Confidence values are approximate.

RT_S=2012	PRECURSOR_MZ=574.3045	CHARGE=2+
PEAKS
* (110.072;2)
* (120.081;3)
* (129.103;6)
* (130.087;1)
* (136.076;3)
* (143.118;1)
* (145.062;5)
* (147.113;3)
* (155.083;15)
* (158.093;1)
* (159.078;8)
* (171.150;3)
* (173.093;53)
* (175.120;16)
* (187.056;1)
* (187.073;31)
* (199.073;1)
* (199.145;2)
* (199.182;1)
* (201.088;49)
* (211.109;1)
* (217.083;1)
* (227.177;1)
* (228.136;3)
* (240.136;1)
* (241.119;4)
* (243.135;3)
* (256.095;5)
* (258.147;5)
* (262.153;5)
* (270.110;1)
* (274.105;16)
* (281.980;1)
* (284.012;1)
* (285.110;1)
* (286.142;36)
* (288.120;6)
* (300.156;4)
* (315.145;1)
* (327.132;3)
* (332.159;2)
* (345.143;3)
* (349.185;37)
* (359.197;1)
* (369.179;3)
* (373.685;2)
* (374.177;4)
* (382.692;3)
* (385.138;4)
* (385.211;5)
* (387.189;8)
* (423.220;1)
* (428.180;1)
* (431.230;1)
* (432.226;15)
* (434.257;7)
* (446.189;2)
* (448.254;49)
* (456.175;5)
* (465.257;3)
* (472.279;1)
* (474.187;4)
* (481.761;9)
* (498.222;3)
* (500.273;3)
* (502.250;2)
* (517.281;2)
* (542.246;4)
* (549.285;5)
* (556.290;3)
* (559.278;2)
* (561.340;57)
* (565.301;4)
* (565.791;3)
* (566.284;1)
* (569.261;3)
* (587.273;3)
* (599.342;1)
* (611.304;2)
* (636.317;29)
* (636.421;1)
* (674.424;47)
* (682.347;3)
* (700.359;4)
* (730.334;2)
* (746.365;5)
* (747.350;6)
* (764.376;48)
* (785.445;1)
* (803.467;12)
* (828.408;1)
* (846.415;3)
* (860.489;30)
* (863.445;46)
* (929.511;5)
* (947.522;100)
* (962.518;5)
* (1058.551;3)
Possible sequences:
1. AESGELLVSSR (99%)
Mods: none; Chemical formula: C47H82N14O19; Intensity explained: 65%; Backbone bonds with an ion: 9 of 10
Peak identities: 145.062 -> int SG | 158.093 -> y1-NH3 | 159.078 -> int GE-CO | 173.093 -> a2 | 175.120 -> y1 | 187.073 -> int GE | 199.073 -> int ES-H2O | 199.182 -> int LL-CO | 201.088 -> b2 | 217.083 -> int ES | 227.177 -> int LL | 243.135 -> int EL | 256.095 -> int ESG-H2O | 262.153 -> y2 | 270.110 -> b3-H2O | 274.105 -> int ESG | 288.120 -> b3 | 300.156 -> int GEL | 327.132 -> b4-H2O | 332.159 -> y3-NH3 | 345.143 -> b4 | 349.185 -> y3 | 387.189 -> int SGEL | 431.230 -> y4-NH3 | 446.189 -> a5 | 448.254 -> y4 | 456.175 -> b5-H2O | 465.257 -> y9-H2O++ | 474.187 -> b5 | 559.278 -> a6 | 561.340 -> y5 | 565.301 -> precursor-H2O++ | 565.791 -> precursor-NH3++ | 569.261 -> b6-H2O | 587.273 -> b6 | 674.424 -> y6 | 682.347 -> b7-H2O | 700.359 -> b7 | 803.467 -> y7 | 860.489 -> y8 | 929.511 -> y9-H2O | 947.522 -> y9 | 1058.551 -> y10-H2O

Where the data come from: Organism: Homo sapiens. Fragmentation was carried out by HCD.